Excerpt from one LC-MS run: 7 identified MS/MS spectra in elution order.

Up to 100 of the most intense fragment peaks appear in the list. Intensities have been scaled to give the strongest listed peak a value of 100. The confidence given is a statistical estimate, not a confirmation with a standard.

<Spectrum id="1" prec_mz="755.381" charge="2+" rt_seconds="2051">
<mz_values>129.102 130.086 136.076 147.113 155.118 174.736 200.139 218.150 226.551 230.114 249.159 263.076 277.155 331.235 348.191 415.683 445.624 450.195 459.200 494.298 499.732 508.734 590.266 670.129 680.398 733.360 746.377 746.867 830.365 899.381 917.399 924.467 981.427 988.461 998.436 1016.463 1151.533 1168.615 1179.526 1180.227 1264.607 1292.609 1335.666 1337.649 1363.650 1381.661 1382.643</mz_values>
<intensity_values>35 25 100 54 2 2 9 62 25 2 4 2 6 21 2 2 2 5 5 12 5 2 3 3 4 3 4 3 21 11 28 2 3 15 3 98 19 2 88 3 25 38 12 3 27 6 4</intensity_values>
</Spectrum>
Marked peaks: 129.102 [y1-H2O] | 130.086 [y1-NH3] | 136.076 [imm. Y] | 147.113 [y1] | 200.139 [y2-H2O] | 218.150 [y2] | 230.114 [internal TQ] | 249.159 [internal YL-CO] | 277.155 [internal YL] | 331.235 [y3] | 348.191 [internal YLA] | 415.683 [b7++] | 450.195 [b8-H2O++] | 459.200 [b8++] | 494.298 [y4] | 499.732 [b9-H2O++] | 508.734 [b9++] | 590.266 [b10++] | 680.398 [y6] | 746.377 [p-H2O++] | 746.867 [p-NH3++] | 830.365 [b7] | 899.381 [b8-H2O] | 917.399 [b8] | 924.467 [y8] | 1016.463 [b9] | 1151.533 [a10] | 1179.526 [b10] | 1292.609 [b11] | 1363.650 [b12]
Proposed peptides:
1) [Acetyl]-ATQSREDSVYLAK, confident, 99%
Chemical formula: C64H104N18O24 | Protein match: 14-3-3 domain-containing protein (FOMPIDRAFT_1031284, S8E5Z7) | Order not fixed by the main ion series: A1-R5, E6-D7

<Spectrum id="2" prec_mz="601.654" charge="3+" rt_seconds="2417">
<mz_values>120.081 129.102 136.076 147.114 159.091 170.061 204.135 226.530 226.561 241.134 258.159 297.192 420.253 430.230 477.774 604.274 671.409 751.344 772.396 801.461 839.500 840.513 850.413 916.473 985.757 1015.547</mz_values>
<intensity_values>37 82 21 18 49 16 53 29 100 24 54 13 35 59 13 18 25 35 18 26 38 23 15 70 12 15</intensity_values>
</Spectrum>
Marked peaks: 120.081 [imm. F] | 129.102 [y1-H2O] | 147.114 [y1] | 204.135 [y2] | 297.192 [internal PAK] | 420.253 [y8++] | 430.230 [y4] | 604.274 [b6] | 671.409 [y6] | 751.344 [b7] | 839.500 [y8] | 850.413 [b8]
Proposed peptides:
1) KMGATDFVNPAKLPEGK, confident, 99%
Chemical formula: C80H131N21O24S | Protein match: S-(hydroxymethyl)glutathione dehydrogenase (FOMPIDRAFT_1022702, S8EE42) | Order not fixed by the main ion series: K1-D6, P10-A11, K12-L13, P14-E15

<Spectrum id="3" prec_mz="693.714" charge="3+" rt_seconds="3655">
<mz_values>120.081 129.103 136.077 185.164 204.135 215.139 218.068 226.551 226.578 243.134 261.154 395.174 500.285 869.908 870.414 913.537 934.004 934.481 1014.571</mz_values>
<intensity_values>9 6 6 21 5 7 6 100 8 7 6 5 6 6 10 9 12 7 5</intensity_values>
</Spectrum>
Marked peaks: 129.103 [y1-H2O] | 185.164 [a2] | 204.135 [y2] | 261.154 [y3] | 913.537 [y9] | 934.004 [y18++] | 1014.571 [y10]
Proposed peptides:
1) IVC[Carbamidomethyl]TAAAQHLTPVTLELGGK, probable, 90%
Chemical formula: C91H155N25O28S | Protein match: Aldehyde dehydrogenase (FOMPIDRAFT_1023287, S8E8Q3) | Order not fixed by the main ion series: I1-V2, C3-L10, P12-L17, G19-K20

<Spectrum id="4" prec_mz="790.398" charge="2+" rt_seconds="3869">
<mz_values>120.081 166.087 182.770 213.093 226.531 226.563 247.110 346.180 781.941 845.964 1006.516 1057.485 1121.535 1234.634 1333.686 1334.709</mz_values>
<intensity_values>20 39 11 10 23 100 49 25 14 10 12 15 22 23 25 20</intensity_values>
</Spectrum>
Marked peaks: 247.110 [b2] | 346.180 [b3] | 1006.516 [y10] | 1057.485 [b10-H2O] | 1121.535 [y11] | 1234.634 [y12] | 1333.686 [y13]
Proposed peptides:
1) VM[Oxidation]VIDSDLEGSTGLK, probable, 90%
Chemical formula: C66H114N16O26S | Order not fixed by the main ion series: V1-M2, S6-K15

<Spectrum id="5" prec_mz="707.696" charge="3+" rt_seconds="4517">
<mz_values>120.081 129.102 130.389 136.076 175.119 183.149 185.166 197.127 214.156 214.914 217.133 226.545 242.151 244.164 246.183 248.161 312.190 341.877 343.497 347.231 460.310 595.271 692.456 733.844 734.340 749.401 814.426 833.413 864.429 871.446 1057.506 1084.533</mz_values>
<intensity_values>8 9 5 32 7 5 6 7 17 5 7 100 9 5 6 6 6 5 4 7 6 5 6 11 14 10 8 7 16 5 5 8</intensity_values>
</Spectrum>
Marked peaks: 129.102 [y1-H2O] | 136.076 [imm. Y] | 214.156 [a2] | 242.151 [b2] | 248.161 [y2] | 347.231 [y3] | 460.310 [y4] | 749.401 [y7] | 864.429 [y8] | 1084.533 [y10]
Proposed peptides:
1) QIPTILADNAGYDSSDLVTK, probable, 90%
Chemical formula: C92H149N23O34 | Order not fixed by the main ion series: Q1-I2, P3-A10, G11-Y12, S14-D16, T19-K20

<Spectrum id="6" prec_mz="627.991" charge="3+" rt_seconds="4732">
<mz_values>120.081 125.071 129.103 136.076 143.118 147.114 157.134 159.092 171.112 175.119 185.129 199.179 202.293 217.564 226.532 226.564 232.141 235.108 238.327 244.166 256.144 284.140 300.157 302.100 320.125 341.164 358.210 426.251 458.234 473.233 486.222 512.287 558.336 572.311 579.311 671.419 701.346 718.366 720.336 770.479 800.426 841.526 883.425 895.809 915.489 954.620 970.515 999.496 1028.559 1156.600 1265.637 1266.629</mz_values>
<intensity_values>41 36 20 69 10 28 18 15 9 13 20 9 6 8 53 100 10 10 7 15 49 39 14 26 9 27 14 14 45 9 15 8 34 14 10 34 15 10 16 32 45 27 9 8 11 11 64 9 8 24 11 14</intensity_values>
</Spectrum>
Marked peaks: 120.081 [imm. F] | 129.103 [y1-H2O] | 147.114 [y1] | 157.134 [a2] | 185.129 [b2] | 300.157 [b3] | 579.311 [y5] | 718.366 [y13++] | 1265.637 [y11]
Proposed peptides:
1) IADFGLSNEIKDGDFLK, probable, 90%
Chemical formula: C85H132N20O28 | Protein match: non-specific serine/threonine protein kinase (FOMPIDRAFT_1149531, S8DXQ3) | Order not fixed by the main ion series: I1-A2, G5-L6, S7-D12, G13-L16
Looks chimeric with: DGELAVLGVVGAR, 2+, precursor 628.35. Ions: 175.119 [y1] | 302.100 [b3] | 486.222 [b5] | 558.336 [y6] | 671.419 [y7] | 841.526 [y9]

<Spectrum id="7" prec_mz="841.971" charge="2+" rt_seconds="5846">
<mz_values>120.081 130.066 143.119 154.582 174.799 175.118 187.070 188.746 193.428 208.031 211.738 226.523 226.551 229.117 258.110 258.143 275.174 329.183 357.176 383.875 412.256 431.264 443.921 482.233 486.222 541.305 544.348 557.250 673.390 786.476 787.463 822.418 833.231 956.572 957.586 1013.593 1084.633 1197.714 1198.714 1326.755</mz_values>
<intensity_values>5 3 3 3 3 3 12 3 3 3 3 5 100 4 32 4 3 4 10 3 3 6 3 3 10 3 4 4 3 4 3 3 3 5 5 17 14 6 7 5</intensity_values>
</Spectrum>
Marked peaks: 187.070 [b2] | 229.117 [internal VE] | 258.110 [b3] | 258.143 [y2-NH3] | 275.174 [y2] | 329.183 [a4] | 357.176 [b4] | 431.264 [y4] | 486.222 [b5] | 544.348 [y5] | 673.390 [y6] | 786.476 [y7] | 956.572 [y9] | 1013.593 [y10] | 1084.633 [y11] | 1197.714 [y12] | 1198.714 [y12 13C] | 1326.755 [y13]
Proposed peptides:
1) DAAVEIAGGLLELGVQK, confident, 99%
Chemical formula: C74H127N19O25 | Protein match: AMP-dependent synthetase/ligase domain-containing protein (FOMPIDRAFT_1025485, S8DUH5) | Order not fixed by the main ion series: D1-A2, G9-L10, G14-V15, Q16-K17

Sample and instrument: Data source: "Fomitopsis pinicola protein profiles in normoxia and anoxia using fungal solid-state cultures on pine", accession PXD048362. The sample derives from Fomitopsis pinicola. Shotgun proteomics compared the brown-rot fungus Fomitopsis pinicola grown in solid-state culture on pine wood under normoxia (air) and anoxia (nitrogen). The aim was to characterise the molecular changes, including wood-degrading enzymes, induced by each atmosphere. Proteins were digested with trypsin. The mass spectrometer used for acquisition was Orbitrap Exploris 480.